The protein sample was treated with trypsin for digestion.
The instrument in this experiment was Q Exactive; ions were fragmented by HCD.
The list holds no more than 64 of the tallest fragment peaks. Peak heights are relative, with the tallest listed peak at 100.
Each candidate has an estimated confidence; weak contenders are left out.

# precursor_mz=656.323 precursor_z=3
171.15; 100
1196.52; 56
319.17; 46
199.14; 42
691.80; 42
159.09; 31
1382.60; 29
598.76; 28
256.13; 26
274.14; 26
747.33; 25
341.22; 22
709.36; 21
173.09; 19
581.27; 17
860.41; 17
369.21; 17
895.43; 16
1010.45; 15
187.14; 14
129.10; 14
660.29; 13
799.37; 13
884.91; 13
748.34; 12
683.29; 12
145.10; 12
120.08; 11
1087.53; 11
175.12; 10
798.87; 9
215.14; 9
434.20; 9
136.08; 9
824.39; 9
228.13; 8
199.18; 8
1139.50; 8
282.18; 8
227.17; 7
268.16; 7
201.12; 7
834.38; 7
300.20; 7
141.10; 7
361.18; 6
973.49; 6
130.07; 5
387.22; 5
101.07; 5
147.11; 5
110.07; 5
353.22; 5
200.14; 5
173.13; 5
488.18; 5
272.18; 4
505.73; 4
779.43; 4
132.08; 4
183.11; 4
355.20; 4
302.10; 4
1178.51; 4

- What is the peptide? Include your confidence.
  VVTATLWGEDADKFDGSR
Confidence: 99%
Not ruled out: none found

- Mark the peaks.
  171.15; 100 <a2>
1196.52; 56 <y11>
319.17; 46 <y3>
199.14; 42 <b2>
691.80; 42 <y12++>
159.09; 31 <imm. W>
1382.60; 29 <y12>
598.76; 28 <y11++>
256.13; 26 <int(TAT-H2O)>
274.14; 26 <int(TAT)>
747.33; 25 <?>
341.22; 22 <?>
709.36; 21 <y6>
173.09; 19 <int(TA)>
581.27; 17 <y5>
860.41; 17 <?>
369.21; 17 <?>
895.43; 16 <y8>
1010.45; 15 <y9>
187.14; 14 <int(TL-CO)>
129.10; 14 <?>
660.29; 13 <?>
799.37; 13 <y14++ 13C>
884.91; 13 <y16++>
748.34; 12 <y13++>
683.29; 12 <y12-NH3++>
145.10; 12 <int(TA-CO)>
120.08; 11 <imm. F>
1087.53; 11 <?>
175.12; 10 <y1>
798.87; 9 <y14++>
215.14; 9 <int(TL)>
434.20; 9 <y4>
136.08; 9 <?>
824.39; 9 <y7>
228.13; 8 <?>
199.18; 8 <?>
1139.50; 8 <y10>
282.18; 8 <b3-H2O>
227.17; 7 <?>
268.16; 7 <?>
201.12; 7 <int(VT)>
834.38; 7 <y15++>
300.20; 7 <?>
141.10; 7 <?>
361.18; 6 <?>
973.49; 6 <?>
130.07; 5 <?>
387.22; 5 <int(TATL)>
101.07; 5 <?>
147.11; 5 <?>
110.07; 5 <?>
353.22; 5 <b4-H2O>
200.14; 5 <?>
173.13; 5 <int(VT-CO)>
488.18; 5 <int(WGED)>
272.18; 4 <?>
505.73; 4 <y9++>
779.43; 4 <?>
132.08; 4 <?>
183.11; 4 <int(VT-H2O)>
355.20; 4 <?>
302.10; 4 <int(GED)>
1178.51; 4 <y11-H2O>